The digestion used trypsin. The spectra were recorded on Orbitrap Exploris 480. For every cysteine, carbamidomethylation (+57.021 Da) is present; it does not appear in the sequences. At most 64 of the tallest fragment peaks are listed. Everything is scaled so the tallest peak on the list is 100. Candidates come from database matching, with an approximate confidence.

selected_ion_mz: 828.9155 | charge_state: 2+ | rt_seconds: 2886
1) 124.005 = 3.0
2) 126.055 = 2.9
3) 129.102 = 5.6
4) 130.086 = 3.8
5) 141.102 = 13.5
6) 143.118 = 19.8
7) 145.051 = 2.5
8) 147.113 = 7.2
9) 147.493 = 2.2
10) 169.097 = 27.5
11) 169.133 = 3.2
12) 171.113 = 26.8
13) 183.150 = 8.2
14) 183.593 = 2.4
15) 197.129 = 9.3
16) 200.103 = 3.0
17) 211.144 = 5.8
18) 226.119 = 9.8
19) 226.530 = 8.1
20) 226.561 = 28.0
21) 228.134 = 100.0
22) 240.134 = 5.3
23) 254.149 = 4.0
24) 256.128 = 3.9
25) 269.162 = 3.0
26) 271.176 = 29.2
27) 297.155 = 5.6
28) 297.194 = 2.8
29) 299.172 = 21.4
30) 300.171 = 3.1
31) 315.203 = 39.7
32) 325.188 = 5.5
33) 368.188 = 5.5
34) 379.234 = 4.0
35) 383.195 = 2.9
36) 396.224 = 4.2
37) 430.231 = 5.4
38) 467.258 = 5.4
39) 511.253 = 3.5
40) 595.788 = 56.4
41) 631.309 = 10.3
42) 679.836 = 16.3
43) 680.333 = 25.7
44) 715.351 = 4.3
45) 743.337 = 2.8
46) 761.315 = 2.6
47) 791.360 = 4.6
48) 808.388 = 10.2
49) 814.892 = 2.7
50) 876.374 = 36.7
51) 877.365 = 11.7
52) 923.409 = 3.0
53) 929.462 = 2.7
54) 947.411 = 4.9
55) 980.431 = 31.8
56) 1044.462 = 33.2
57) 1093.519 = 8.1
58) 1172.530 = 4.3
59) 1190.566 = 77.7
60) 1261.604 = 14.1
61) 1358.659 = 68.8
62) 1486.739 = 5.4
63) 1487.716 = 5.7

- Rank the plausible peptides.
  - AVGAPAPLGDQSYDPAK (99%)

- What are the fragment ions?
  147.113 = y_1 | 315.203 = y_3 | 430.231 = y_4 | 680.333 = y_6 | 808.388 = y_7 | 923.409 = y_8 | 980.431 = y_9 | 1093.519 = y_10 | 1190.566 = y_11 | 595.788 = y_11^2+ | 1261.604 = y_12 | 631.309 = y_12^2+ | 1358.659 = y_13 | 679.836 = y_13^2+ | 715.351 = y_14^2+ | 171.113 = b_2 | 228.134 = b_3 | 299.172 = b_4 | 396.224 = b_5 | 467.258 = b_6 | 129.102 = y_1-18 | 130.086 = y_1-17 | 297.194 = y_3-18 | 791.360 = y_7-17 | 143.118 = a_2 | 271.176 = a_4 | 141.102 = internal-AP-28 | 169.097 = internal-AP | 183.150 = internal-PL-28 | 211.144 = internal-PL | 226.119 = internal-GAP | 240.134 = internal-APA | 297.155 = internal-GAPA | 325.188 = internal-VGAP | 379.234 = internal-PAPL | 383.195 = internal-PLGD | 511.253 = internal-PLGDQ